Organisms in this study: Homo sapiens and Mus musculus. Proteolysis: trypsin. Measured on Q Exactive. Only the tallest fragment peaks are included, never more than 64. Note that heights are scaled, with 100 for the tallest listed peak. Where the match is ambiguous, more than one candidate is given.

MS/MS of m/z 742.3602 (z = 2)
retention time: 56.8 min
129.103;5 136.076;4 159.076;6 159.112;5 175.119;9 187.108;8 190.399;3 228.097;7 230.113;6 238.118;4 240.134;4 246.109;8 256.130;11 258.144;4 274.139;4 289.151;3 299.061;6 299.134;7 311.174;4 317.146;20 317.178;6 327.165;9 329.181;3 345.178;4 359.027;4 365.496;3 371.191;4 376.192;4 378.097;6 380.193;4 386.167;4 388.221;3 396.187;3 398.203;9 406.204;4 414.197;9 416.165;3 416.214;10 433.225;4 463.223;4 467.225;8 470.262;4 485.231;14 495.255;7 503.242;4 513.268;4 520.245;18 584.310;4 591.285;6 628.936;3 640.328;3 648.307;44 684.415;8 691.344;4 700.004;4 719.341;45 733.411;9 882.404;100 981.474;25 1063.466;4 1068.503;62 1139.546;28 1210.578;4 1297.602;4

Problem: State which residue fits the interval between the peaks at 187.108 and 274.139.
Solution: The difference is 87.031, which corresponds to serine (S), residue mass 87.032.

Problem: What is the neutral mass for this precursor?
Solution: 1482.706 Da, obtained as 2 × (m/z − 1.00728).

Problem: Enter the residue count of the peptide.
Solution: Its length is 17 residues.

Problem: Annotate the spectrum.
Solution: 175.119 -> y1 +R | 406.204 -> y4 +SGS | 463.223 -> y5 +G | 520.245 -> y6 +G | 591.285 -> y7 +A | 648.307 -> y8 +G | 719.341 -> y9 +A | 882.404 -> y10 +Y | 981.474 -> y11 +V | 1068.503 -> y12 +S | 1139.546 -> y13 +A | 1210.578 -> y14 +A | 1297.602 -> y15 +S | 187.108 -> b2 +VS | 274.139 -> b3 +S | 345.178 -> b4 +A | 416.214 -> b5 +A | 503.242 -> b6 +S | 256.130 -> b3-H2O | 327.165 -> b4-H2O | 398.203 -> b5-H2O | 485.231 -> b6-H2O | 584.310 -> b7-H2O | 159.112 -> a2 | 388.221 -> a5 | 159.076 -> int(SA) | 228.097 -> int(SSA-H2O) | 230.113 -> int(SAA) | 240.134 -> int(ASV-H2O) | 246.109 -> int(SSA) | 258.144 -> int(ASV) | 317.146 -> int(SSAA) | 329.181 -> int(AASV) | 136.076 -> Y immonium

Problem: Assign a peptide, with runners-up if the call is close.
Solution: VSSAASVYAGAGGSGSR (confidence 99%)

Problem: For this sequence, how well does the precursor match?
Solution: We calculate m/z 742.3604, so the error is -0.3 ppm.

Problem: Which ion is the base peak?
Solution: The annotation at m/z 882.404 is y10, which stands for the last 10 residues (YAGAGGSGSR), charge 1+.